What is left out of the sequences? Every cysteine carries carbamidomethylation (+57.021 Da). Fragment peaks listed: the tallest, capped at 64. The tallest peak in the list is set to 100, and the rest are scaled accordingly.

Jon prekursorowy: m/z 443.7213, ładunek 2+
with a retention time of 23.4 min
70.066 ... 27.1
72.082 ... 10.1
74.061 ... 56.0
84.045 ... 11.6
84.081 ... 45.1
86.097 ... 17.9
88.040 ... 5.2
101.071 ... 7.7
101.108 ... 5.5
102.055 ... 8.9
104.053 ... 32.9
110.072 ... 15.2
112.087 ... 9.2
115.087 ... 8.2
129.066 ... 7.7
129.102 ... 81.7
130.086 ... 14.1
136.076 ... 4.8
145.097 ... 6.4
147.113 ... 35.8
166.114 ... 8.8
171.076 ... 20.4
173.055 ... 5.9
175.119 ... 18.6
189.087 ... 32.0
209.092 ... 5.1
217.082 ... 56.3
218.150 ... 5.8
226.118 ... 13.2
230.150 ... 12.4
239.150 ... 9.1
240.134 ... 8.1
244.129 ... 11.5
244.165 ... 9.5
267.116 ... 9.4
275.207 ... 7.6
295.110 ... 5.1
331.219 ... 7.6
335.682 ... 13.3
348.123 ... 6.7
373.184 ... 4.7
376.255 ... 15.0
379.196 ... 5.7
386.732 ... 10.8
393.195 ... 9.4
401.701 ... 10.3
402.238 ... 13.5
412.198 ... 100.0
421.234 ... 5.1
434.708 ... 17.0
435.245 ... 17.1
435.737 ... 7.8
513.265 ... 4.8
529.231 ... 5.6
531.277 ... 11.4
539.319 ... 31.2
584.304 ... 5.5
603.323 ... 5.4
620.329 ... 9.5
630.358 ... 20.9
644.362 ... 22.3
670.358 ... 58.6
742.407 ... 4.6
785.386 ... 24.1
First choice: TDMYTKK (99%)
Modified residues: none
Cleavages seen: 6 of 6
Observed mass: 885.428 Da
Labelled peaks:
ion	m/z
y1-H2O	129.102
y5	670.358
b2	217.082
a1	74.061
K-NH3 immonium	84.081
y1	147.113
M immonium	104.053
a2	189.087
y4	539.319
y6	785.386
y3	376.255
y1-NH3	130.086
y5++	335.682
y6++	393.195
y2	275.207
b3	348.123
K immonium	101.108
D immonium	88.040
Y immonium	136.076

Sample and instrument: Organism of origin: Homo sapiens. Precursor fragmentation: HCD.